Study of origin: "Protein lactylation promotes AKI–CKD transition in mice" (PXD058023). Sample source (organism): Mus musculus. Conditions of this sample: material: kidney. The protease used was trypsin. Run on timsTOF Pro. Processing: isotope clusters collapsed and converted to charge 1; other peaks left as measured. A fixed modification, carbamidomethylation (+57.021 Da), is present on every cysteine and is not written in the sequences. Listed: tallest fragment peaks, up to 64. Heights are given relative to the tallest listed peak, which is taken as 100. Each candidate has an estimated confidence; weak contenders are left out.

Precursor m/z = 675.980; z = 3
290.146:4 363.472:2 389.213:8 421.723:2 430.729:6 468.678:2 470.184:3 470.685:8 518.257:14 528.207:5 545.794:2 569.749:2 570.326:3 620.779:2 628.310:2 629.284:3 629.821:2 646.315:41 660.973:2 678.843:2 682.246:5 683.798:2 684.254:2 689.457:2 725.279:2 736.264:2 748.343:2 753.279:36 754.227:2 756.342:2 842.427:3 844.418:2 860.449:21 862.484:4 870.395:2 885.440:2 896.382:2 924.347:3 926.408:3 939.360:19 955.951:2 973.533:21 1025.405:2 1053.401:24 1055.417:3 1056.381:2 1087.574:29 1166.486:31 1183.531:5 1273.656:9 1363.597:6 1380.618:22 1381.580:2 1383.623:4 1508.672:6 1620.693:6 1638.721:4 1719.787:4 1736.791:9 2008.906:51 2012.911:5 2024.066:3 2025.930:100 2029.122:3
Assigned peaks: [(290.15, "y2 +DR"), (389.21, "y3 +V"), (518.26, "y4 +E"), (646.32, "y5 +Q"), (860.45, "y6 +K[+86.0368]"), (430.73, "y6²⁺"), (973.53, "y7 +L"), (1087.57, "y8 +N"), (1273.66, "y9 +W"), (682.25, "b6"), (753.28, "b7 +A"), (939.36, "b8 +W"), (470.18, "b8²⁺"), (1053.40, "b9 +N"), (1166.49, "b10 +L"), (1380.62, "b11 +K[+86.0368]"), (1508.67, "b12 +Q"), (1736.79, "b14 +EV"), (926.41, "b15²⁺ +D"), (628.31, "y5-H2O"), (629.28, "y5-NH3"), (421.72, "y6-H2O²⁺"), (1363.60, "b11-NH3"), (1620.69, "b13-NH3"), (1025.41, "a9"), (2025.93, "prec"), (570.33, "internal-NLK[+86.0368]Q")]
Candidate: HDNAEDAWNLK[+86.0368]QEVDR (good, 90%)
Modified residues: hydroxyisobutyrylation on K11 | Elemental formula: C85H128N26O32 | Theoretical neutral mass: 2024.9188 Da | Explained intensity: 75% | Cleavages seen: 10 of 15 | Protein match: Leucine-rich PPR motif-containing protein, mitochondrial (Lrpprc, Q6PB66) | Position in protein: 723-738 | Species: Mus musculus | Measured neutral mass: 2024.918 Da | Residues the ladder does not order: H1-D6